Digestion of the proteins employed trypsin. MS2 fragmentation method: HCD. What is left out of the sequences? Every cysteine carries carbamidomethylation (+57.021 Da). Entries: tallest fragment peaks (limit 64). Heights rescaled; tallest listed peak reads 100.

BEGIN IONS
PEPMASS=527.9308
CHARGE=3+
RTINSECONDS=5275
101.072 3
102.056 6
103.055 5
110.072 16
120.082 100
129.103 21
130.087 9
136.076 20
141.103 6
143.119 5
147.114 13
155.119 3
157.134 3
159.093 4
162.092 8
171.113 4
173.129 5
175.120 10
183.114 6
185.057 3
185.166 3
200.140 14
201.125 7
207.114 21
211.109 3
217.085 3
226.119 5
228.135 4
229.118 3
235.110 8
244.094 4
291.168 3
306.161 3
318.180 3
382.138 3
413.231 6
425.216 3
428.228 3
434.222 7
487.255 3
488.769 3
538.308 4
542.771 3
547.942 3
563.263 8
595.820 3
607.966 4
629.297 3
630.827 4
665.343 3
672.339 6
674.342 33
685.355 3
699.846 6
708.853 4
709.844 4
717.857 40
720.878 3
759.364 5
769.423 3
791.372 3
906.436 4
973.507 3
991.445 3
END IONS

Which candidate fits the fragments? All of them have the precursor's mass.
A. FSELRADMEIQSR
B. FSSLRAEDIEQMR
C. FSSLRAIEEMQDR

The answer is B.

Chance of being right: 0.99
Fragment annotation:
Imm-Q 101.07
Imm-E 102.06
Imm-F 120.08
internal-SL-CO 173.13
y_1 175.12
internal-SL-H2O 183.11
internal-SL 201.13
a_2 207.11
internal-DI 229.12
b_2 235.11
y_2 306.16
y_3 434.22
y_4 563.26
y_10^2 630.83
y_11^2 674.34
y_12-H2O^2 708.85
y_12^2 717.86
y_6 791.37
b_8 906.44